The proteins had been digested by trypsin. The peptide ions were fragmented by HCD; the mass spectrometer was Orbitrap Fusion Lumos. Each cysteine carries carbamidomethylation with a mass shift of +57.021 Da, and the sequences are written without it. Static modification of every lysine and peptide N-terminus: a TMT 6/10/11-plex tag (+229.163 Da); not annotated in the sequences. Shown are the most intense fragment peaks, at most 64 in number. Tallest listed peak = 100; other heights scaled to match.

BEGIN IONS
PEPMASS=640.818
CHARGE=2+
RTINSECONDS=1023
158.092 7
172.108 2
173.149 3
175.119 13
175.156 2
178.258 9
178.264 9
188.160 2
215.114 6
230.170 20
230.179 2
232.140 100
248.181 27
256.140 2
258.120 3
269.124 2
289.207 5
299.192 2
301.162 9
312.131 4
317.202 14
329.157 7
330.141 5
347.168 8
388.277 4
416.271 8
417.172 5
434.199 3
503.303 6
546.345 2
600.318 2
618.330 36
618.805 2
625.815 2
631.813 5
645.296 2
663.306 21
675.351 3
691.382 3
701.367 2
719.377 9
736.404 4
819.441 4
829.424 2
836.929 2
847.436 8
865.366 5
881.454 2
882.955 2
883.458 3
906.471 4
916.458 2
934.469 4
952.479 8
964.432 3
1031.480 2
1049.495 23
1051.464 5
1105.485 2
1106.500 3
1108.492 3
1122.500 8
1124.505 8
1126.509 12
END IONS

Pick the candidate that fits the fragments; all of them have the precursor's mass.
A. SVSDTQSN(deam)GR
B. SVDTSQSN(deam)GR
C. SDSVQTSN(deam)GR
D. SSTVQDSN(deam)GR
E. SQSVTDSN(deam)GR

(A)

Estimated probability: 0.99
Annotated peaks:
  232.140 y2
  618.330 b4
  1049.495 b8
  663.306 y6
  230.170 tag ion
  317.202 b1
  175.119 y1
  719.377 b5
  416.271 b2
  347.168 y3
  847.436 b6
  329.157 y3-H2O
  158.092 y1-NH3
  503.303 b3
  215.114 y2-NH3
  865.366 y8
  289.207 a1
  330.141 y3-NH3
  631.813 precursor-H2O++
  417.172 y4-NH3
  819.441 a6
  388.277 a2
  934.469 b7
  906.471 a7
  964.432 y9
  434.199 y4
  691.382 a5
  600.318 b4-H2O
  916.458 b7-H2O
  645.296 y6-H2O
  1031.480 b8-H2O
  701.367 b5-H2O
  829.424 b6-H2O